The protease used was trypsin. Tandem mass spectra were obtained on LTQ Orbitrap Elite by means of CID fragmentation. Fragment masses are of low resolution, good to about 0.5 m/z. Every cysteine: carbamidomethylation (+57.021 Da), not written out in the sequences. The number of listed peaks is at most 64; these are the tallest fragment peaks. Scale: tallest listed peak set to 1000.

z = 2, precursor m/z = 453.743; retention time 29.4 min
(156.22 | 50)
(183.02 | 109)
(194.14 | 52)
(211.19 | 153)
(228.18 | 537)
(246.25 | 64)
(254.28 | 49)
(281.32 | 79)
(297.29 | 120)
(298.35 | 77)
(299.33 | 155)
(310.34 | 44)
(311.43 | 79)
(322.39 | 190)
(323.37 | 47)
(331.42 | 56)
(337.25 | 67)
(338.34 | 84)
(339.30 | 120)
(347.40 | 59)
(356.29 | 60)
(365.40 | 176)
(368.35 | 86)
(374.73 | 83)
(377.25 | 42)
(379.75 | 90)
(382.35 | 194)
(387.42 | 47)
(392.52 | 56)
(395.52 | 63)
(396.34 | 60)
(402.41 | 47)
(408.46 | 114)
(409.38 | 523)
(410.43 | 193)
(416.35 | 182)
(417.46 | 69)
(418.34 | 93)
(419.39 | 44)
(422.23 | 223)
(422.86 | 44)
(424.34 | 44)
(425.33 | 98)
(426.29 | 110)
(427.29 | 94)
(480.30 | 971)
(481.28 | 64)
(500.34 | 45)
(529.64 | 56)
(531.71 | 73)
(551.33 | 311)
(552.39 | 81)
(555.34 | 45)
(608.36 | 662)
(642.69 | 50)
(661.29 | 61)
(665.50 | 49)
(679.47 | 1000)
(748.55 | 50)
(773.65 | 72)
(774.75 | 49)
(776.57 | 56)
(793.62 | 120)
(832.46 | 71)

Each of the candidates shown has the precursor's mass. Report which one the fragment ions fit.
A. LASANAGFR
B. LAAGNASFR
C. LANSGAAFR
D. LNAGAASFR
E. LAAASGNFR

Answer: D (LNAGAASFR). Matching b and y ions: 2 for A, 6 for B, 4 for C, 11 for D and 2 for E.

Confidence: 0.99
Fragment matches:
y(7): 679.47
y(4): 480.30
y(6): 608.36
b(2): 228.18
y(3): 409.38
y(5): 551.33
y(3) isotope: 410.43
y(2): 322.39
b(3): 299.33
b(2)-NH3: 211.19
y(8): 793.62
b(4)-NH3: 339.30
b(4)-H2O: 338.34
y(5) isotope: 552.39
b(3)-H2O: 281.32
b(4): 356.29